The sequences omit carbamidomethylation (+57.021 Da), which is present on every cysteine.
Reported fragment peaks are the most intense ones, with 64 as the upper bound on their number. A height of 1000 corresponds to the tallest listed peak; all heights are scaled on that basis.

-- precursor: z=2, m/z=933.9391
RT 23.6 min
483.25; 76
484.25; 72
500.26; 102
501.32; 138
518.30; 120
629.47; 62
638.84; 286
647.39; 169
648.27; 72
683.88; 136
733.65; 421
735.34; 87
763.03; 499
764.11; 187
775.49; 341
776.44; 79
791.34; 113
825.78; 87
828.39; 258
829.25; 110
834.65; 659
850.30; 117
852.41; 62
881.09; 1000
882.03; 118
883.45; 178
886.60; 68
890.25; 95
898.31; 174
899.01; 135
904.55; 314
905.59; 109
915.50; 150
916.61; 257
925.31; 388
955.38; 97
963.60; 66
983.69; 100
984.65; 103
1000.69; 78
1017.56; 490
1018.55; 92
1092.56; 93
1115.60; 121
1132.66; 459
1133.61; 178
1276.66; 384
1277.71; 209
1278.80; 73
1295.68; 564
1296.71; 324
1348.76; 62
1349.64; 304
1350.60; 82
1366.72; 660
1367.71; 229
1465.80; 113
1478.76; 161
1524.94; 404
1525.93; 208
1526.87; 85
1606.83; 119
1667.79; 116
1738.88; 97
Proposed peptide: AQSDVAYDIEKEEQNK
Confidence: 0.99
Formula: C78H123N21O32; Calculated monoisotopic mass: 1865.8643 Da; Share of listed intensity explained: 58%; Backbone bonds with an ion: 12 of 15; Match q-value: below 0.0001
Peak assignments:
483.25; 76 [b5-H2O]
484.25; 72 [none]
500.26; 102 [y4-H2O]
501.32; 138 [b5]
518.30; 120 [y4]
629.47; 62 [y5-H2O]
638.84; 286 [none]
647.39; 169 [y5]
648.27; 72 [y5 M+1]
683.88; 136 [y11(2+)]
733.65; 421 [y12(2+)]
735.34; 87 [b7]
763.03; 499 [none]
764.11; 187 [none]
775.49; 341 [y6]
776.44; 79 [y6 M+1]
791.34; 113 [none]
825.78; 87 [none]
828.39; 258 [none]
829.25; 110 [none]
834.65; 659 [y14(2+)]
850.30; 117 [b8]
852.41; 62 [none]
881.09; 1000 [none]
882.03; 118 [none]
883.45; 178 [none]
886.60; 68 [y7-H2O]
890.25; 95 [none]
898.31; 174 [none]
899.01; 135 [none]
904.55; 314 [y7]
905.59; 109 [y7 M+1]
915.50; 150 [none]
916.61; 257 [none]
925.31; 388 [p-H2O(2+)]
955.38; 97 [none]
963.60; 66 [b9]
983.69; 100 [none]
984.65; 103 [none]
1000.69; 78 [y8-NH3]
1017.56; 490 [y8]
1018.55; 92 [y8 M+1]
1092.56; 93 [b10]
1115.60; 121 [y9-NH3]
1132.66; 459 [y9]
1133.61; 178 [y9 M+1]
1276.66; 384 [none]
1277.71; 209 [none]
1278.80; 73 [none]
1295.68; 564 [y10]
1296.71; 324 [y10 M+1]
1348.76; 62 [y11-H2O]
1349.64; 304 [b12]
1350.60; 82 [b12 M+1]
1366.72; 660 [y11]
1367.71; 229 [y11 M+1]
1465.80; 113 [y12]
1478.76; 161 [b13]
1524.94; 404 [none]
1525.93; 208 [none]
1526.87; 85 [none]
1606.83; 119 [b14]
1667.79; 116 [y14]
1738.88; 97 [none]

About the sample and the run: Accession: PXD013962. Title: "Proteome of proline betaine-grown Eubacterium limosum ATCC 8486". The biological material was derived from Eubacterium limosum. The sample: strain: ATCC 8486; material: cells; medium: defined medium with 50 mM proline betaine; treatment: growth substrate proline betaine. The proteins had been digested by trypsin. The spectra were recorded on Orbitrap Fusion. Fragment m/z values are accurate only to about 0.5.